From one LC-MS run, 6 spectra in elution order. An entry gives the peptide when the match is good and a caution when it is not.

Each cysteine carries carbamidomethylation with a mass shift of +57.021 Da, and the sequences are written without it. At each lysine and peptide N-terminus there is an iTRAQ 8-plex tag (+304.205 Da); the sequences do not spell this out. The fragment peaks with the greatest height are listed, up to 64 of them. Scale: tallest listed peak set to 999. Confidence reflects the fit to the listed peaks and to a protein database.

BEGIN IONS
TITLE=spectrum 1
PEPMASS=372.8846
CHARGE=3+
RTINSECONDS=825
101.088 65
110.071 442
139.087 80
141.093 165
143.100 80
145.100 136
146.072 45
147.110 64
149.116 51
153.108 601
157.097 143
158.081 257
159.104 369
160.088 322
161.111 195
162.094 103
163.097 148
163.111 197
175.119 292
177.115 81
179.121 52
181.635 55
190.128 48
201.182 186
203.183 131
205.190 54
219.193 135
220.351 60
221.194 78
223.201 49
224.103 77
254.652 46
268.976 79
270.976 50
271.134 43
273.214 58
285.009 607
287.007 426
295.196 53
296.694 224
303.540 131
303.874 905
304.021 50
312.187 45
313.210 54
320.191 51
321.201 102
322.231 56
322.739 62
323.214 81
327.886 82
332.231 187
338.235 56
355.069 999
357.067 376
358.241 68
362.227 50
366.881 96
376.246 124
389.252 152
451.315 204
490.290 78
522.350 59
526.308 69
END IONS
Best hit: no confident match

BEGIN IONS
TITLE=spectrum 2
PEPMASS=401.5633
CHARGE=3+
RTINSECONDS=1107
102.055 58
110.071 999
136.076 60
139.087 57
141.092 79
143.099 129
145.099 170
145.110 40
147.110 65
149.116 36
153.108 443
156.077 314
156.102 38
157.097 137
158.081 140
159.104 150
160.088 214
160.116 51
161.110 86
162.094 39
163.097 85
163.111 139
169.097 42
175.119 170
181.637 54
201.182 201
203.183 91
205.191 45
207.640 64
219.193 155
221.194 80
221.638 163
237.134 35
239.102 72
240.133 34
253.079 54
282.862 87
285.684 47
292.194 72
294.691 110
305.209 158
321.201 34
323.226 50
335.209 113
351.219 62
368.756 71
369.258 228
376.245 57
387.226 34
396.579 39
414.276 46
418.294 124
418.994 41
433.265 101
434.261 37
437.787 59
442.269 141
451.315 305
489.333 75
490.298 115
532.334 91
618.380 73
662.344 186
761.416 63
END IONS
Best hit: HVGDTTLR
Estimated confidence: uncertain
Annotation:
imm. H 110.071
y6 662.344
y1 175.119
b1²⁺ 221.638
b1 442.269
y4 490.298
y7 761.416
a1 414.276

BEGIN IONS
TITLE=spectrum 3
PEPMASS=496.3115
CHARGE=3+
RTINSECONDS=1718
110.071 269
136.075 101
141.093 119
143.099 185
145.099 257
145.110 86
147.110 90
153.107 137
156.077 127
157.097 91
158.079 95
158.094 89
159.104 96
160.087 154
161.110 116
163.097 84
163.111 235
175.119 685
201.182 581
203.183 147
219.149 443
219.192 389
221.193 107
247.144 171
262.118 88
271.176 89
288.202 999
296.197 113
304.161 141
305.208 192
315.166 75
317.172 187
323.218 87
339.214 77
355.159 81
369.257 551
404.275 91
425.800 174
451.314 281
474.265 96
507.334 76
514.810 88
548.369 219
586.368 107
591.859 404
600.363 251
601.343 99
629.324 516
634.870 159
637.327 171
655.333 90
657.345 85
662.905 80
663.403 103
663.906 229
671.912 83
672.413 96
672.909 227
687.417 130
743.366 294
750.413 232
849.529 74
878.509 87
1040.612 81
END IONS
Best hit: KIYADLR
Estimated confidence: favoured
Annotation:
y2 288.202
y1 175.119
b1²⁺ 369.257
b5²⁺ 600.363
y6 750.413
b2²⁺ 425.800
y5 637.327
imm. Y 136.075
y4 474.265
y2-NH3 271.176
y1-NH3 158.094
b3²⁺ 507.334

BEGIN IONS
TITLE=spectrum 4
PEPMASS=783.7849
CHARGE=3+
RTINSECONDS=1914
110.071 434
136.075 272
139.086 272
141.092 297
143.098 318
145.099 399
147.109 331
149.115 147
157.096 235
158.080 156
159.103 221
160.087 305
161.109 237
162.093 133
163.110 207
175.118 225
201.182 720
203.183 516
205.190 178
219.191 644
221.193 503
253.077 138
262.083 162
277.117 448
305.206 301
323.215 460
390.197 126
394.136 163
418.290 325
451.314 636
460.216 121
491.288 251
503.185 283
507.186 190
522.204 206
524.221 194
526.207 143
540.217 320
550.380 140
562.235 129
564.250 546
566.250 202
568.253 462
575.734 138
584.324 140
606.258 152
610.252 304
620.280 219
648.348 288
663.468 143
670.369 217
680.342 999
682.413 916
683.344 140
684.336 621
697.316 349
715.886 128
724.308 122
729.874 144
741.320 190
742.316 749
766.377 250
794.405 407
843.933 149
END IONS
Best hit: KEDEGQYEVIVK
Estimated confidence: probable
Formula: C84[13C]21H173N24[15N]3O32; Precursor error: -1.1 ppm; Backbone bonds with an ion: 8 of 11; Order taken from the database: K1-D3, E4-G5
Annotation:
y1 451.314
b8²⁺ 794.405
b6²⁺ 648.348
imm. Y 136.075
b3²⁺ 491.288
b9²⁺ 843.933
b7²⁺ 729.874
y3 663.468
b5²⁺ 584.324
y2 550.380

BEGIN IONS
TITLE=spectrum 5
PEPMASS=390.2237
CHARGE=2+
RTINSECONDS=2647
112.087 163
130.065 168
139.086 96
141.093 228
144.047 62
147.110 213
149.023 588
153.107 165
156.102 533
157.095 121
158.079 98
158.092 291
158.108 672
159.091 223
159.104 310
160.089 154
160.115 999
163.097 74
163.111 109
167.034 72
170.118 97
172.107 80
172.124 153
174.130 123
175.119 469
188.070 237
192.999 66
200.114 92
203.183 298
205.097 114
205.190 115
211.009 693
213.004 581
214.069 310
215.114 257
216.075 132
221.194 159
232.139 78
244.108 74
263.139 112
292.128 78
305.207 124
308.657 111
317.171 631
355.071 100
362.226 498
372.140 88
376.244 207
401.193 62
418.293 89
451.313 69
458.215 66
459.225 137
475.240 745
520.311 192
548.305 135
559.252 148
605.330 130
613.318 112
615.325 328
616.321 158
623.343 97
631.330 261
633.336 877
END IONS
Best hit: unknown

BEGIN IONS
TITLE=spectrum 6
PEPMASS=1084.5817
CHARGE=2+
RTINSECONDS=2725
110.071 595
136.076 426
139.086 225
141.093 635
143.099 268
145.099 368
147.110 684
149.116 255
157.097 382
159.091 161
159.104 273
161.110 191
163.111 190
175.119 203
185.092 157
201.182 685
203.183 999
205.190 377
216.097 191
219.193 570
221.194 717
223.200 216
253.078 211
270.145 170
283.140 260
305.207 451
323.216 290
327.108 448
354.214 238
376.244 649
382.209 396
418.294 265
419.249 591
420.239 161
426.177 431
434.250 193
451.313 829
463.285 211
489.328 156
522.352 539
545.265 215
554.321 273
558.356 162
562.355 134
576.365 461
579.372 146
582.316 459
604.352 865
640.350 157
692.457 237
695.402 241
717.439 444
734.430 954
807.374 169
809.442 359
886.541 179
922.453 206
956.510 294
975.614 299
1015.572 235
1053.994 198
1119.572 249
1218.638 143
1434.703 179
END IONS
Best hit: NYLNFYVTDPDAK
Estimated confidence: secure
Formula: C86[13C]14H150N22[15N]2O29; Precursor error: +3.6 ppm; Backbone bonds with an ion: 10 of 12; Order taken from the database: T8-D9, P10-D11
Annotation:
y4 734.430
y1 451.313
b1 419.249
y2 522.352
b2 582.316
imm. Y 136.076
b4 809.442
b5 956.510
a2 554.321
b6 1119.572
b3 695.402
b9 1434.703
b7 1218.638

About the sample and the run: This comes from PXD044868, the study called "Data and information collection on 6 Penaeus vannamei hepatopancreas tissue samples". The sample was sourced from Penaeus vannamei. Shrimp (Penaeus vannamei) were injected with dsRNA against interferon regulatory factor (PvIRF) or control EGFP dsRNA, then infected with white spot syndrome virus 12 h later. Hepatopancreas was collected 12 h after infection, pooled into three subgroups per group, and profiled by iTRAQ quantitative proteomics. Sample conditions: material: hepatopancreas; treatment: white spot syndrome virus infection; time: 12 h post infection. Cleaved with trypsin. Measured on Q Exactive HF.